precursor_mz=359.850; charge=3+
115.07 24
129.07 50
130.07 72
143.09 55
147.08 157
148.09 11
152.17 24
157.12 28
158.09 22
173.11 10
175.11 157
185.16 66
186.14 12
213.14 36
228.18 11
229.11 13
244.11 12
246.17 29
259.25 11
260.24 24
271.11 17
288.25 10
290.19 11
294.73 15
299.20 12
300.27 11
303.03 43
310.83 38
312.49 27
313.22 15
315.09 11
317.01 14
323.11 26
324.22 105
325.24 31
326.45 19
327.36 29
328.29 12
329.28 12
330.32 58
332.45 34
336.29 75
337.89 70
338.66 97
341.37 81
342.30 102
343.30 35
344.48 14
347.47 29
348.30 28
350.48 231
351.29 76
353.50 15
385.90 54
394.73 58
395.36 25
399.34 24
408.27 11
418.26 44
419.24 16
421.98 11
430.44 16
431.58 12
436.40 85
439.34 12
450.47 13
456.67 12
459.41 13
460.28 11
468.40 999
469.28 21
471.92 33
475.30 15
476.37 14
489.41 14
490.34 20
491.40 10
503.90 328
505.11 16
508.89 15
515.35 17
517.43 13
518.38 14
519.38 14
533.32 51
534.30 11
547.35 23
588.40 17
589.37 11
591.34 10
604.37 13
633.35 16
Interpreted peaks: 115.07: a2 | 143.09: b2 | 147.08: y1 | 394.73: y7(2+) | 418.26: y3 | 468.40: y8(2+) | 503.90: y9(2+) | 547.35: b6
First choice: AAM(ox)EAGIDRK [near certain, 99%]
PTMs: oxidation on M3
Calculated mass: 1076.5284 Da
Precursor neutral mass: 1076.528 Da
Order not shown by the fragments: E4-G6, D8-R9

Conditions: The sample was digested using trypsin. Run on LTQ Orbitrap Velos, fragmented with CID. MS2 resolution: low (0.5 m/z tolerance).